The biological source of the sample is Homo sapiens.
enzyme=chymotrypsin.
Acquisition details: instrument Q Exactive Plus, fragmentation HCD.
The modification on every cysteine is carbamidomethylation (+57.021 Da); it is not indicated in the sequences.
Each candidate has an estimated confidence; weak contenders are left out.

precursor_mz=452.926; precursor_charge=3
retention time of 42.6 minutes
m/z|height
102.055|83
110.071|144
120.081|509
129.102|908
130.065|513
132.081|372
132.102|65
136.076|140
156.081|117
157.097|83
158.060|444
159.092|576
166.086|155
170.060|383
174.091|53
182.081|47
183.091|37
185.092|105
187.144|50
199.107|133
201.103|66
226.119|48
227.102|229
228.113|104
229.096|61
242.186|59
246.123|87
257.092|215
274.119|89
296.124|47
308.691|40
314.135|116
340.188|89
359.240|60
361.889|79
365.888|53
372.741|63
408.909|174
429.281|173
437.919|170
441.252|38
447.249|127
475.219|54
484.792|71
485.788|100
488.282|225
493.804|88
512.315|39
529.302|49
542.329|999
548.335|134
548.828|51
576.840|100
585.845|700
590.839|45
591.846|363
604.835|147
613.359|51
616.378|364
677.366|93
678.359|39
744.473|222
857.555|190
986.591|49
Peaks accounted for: y1 +L (132.102), y3 +RA (359.240), y4 +E (488.282), y5 +K (616.378), y5(2+) (308.691), y6 +K (744.473), y6(2+) (372.741), y7 +L (857.555), y7(2+) (429.281), y8 +E (986.591), y8(2+) (493.804), y9(2+) +P (542.329), y9(3+) (361.889), y10(2+) +S (585.845), b2 +WS (274.119), y8-H2O(2+) (484.792), y10-H2O(2+) (576.840), a2 (246.123), parent-NH3(3+) (447.249), int. SPE-H2O (296.124), int. SPE (314.135), int. PEL (340.188), imm E (102.055), imm W (159.092)
Proposed sequence: WSPELKKERAL, probability 0.99
PTMs: none
Theoretical neutral mass: 1355.7561 Da
Explained intensity: 42%
Backbone bonds with an ion: 9 of 10
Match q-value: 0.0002
Source protein: ELKS/Rab6-interacting/CAST family member 1 (ERC1, Q8IUD2)
Residues: 190-200